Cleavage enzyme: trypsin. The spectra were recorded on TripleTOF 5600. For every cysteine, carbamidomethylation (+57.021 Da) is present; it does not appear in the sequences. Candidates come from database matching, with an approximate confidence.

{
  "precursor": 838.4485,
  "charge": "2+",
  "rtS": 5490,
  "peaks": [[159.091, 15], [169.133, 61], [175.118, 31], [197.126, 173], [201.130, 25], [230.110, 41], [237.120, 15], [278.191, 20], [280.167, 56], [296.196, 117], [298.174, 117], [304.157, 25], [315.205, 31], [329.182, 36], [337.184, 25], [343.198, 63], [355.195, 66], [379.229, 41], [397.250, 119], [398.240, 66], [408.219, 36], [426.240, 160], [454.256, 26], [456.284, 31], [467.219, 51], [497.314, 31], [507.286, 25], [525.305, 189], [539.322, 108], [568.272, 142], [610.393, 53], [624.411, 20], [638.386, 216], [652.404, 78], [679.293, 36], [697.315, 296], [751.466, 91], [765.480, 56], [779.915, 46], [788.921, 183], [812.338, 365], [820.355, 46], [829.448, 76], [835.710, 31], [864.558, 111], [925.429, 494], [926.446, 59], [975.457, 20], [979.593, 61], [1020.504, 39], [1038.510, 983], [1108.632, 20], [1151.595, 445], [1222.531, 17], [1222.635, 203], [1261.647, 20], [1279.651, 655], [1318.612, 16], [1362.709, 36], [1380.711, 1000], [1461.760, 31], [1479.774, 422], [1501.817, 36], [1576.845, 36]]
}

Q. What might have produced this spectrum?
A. VPVTGAIILDETYER (confident, 99%)

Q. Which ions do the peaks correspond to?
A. y(12) at 1380.711; y(8) at 1038.510; y(11) at 1279.651; y(7) at 925.429; y(9) at 1151.595; y(13) at 1479.774; y(6) at 812.338; y(5) at 697.315; b(7) at 638.386; y(10) at 1222.635; b(6) at 525.305; y(14) 2+ at 788.921; b(2) at 197.126; y(4) at 568.272; b(4) at 397.250; b(3) at 296.196; int. PVT at 298.174; b(9) at 864.558; int. PVTGAI at 539.322; b(8) at 751.466; parent-H2O 2+ at 829.448; int. PVTG at 355.195; int. TGAI at 343.198; b(10) at 979.593; a(2) at 169.133; int. PVT-H2O at 280.167; a(7) at 610.393; y(3) at 467.219; y(14)-H2O 2+ at 779.915; b(4)-H2O at 379.229; y(8)-H2O at 1020.504; int. VTGA at 329.182; y(5)-H2O at 679.293; y(12)-H2O at 1362.709; y(14) at 1576.845; y(1) at 175.118; y(13)-H2O at 1461.760; y(2) at 304.157; b(6)-H2O at 507.286; b(3)-H2O at 278.191; b(11) at 1108.632; y(11)-H2O at 1261.647

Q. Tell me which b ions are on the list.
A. b2, b3, b4, b6, b7, b8, b9, b10 and b11.